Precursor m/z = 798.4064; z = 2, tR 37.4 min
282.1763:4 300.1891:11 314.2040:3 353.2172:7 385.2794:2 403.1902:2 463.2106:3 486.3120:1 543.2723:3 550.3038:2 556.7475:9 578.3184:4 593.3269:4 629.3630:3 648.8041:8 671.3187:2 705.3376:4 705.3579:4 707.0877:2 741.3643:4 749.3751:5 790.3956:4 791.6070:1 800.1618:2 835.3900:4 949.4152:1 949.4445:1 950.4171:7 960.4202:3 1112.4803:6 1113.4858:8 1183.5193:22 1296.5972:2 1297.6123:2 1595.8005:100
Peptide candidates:
1. VSLIAYDEESGKER	fairly high
Mods: none
Elemental formula: C68H110N18O26
Calculated mass: 1594.7839 Da
Error: +9.0 ppm
Matched intensity: 32%
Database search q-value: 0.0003
Stretches of unproven order: V1-L3, D7-E8, E9-R14
Marked peaks: y6 = 705.36; y8 = 949.42; y9 = 1112.48; y9(2+) = 556.75; y10 = 1183.52; y11 = 1296.60; y11(2+) = 648.80; b3 = 300.19; b3-H2O = 282.18; b6-H2O = 629.36; int. SLI = 314.20; y9 isotope = 1113.49

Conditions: The sample was prepared from Flavobacterium johnsoniae. Conditions of this sample: medium: CYE medium. Enzyme: trypsin. Acquired on timsTOF Pro.